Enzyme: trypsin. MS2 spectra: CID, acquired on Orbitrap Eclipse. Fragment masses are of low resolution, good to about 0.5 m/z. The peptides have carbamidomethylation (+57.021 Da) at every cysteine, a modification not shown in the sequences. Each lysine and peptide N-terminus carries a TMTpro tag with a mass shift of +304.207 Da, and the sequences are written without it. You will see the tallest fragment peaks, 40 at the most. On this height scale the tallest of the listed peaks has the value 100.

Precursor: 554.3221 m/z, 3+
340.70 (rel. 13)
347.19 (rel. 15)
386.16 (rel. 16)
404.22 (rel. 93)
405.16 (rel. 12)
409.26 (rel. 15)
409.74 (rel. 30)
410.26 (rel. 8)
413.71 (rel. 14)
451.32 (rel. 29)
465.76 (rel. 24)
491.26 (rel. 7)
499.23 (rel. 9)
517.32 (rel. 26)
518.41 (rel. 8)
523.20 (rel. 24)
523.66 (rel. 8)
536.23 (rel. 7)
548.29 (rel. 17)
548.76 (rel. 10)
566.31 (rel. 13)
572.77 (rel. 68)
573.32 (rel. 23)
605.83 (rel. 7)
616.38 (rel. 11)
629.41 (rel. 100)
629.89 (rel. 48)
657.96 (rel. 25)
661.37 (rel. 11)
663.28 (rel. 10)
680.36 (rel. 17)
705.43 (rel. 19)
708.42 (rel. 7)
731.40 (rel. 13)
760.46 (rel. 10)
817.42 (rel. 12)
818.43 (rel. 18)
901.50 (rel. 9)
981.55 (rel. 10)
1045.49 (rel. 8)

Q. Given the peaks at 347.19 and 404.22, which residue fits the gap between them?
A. Peak-to-peak difference 57.03; matches glycine (G), residue mass 57.02.

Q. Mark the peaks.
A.
347.19 → y3
386.16 → y4-H2O
404.22 → y4
405.16 → y4 iso1
413.71 → y8-H2O^2
451.32 → y9^2
465.76 → b6^2
517.32 → y5
518.41 → y5 iso1
523.20 → b7^2
548.29 → p-H2O^3
572.77 → b8^2
616.38 → y6
629.41 → b9^2
657.96 → b10^2
661.37 → b3
708.42 → b11^2
731.40 → y7
760.46 → b4
817.42 → b5
901.50 → y9
1045.49 → b7

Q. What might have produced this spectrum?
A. IDQVGLDVLGTAR
Est. probability: 0.99

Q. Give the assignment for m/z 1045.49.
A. You are looking at b7 at m/z 1045.49, which corresponds to the first 7 residues (IDQVGLD), charge 1+.

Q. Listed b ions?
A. b3, b4, b5, b6, b7, b8, b9, b10 and b11.

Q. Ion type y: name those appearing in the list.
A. y3, y4, y5, y6, y7 and y9.